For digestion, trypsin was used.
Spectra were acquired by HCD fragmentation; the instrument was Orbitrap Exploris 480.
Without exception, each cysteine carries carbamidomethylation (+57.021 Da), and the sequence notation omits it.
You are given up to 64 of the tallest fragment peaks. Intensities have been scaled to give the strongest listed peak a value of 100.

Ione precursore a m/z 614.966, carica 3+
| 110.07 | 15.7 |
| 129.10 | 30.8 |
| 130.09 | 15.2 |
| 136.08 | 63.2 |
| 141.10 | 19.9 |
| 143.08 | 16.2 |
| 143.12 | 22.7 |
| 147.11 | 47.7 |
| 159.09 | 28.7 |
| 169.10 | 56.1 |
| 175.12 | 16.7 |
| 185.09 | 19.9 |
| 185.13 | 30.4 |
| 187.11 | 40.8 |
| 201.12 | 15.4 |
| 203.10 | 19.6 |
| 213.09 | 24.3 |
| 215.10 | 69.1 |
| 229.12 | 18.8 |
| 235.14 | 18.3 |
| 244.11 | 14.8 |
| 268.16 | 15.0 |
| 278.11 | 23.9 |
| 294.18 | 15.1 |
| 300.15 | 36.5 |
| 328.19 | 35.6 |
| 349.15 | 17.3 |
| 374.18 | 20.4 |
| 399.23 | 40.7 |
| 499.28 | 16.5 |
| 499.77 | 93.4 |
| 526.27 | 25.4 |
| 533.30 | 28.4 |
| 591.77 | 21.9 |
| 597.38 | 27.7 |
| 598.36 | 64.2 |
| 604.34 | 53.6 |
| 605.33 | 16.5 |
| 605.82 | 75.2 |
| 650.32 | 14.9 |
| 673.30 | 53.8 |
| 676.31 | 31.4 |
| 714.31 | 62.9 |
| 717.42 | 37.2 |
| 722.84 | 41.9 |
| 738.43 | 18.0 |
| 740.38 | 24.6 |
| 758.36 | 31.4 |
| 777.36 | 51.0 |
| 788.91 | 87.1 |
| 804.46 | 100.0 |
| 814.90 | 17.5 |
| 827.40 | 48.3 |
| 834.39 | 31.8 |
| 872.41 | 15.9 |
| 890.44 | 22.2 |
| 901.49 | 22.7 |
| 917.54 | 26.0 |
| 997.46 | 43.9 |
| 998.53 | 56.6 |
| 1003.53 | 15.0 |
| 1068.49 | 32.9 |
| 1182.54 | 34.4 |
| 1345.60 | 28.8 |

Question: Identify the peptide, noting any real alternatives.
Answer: VDLAVYNAYNDTKNDK, probability 99%

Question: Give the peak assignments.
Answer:
147.11  y1
605.33  y5
834.39  y7
997.46  y8
1068.49  y9
1182.54  y10
591.77  y10^2+
1345.60  y11
673.30  y11^2+
722.84  y12^2+
758.36  y13^2+
814.90  y14^2+
872.41  y15^2+
215.10  b2
328.19  b3
399.23  b4
129.10  y1-18
130.09  y1-17
187.11  a2
300.15  internal DLA
349.15  internal YNA
136.08  immonium Y
Probably mixed in: AAGNLSIAGTSIR/2 at m/z 615.84, with b2 143.08, y1 175.12, y5 533.30, y6 604.34, y7 717.42, y8 804.46, y9 917.54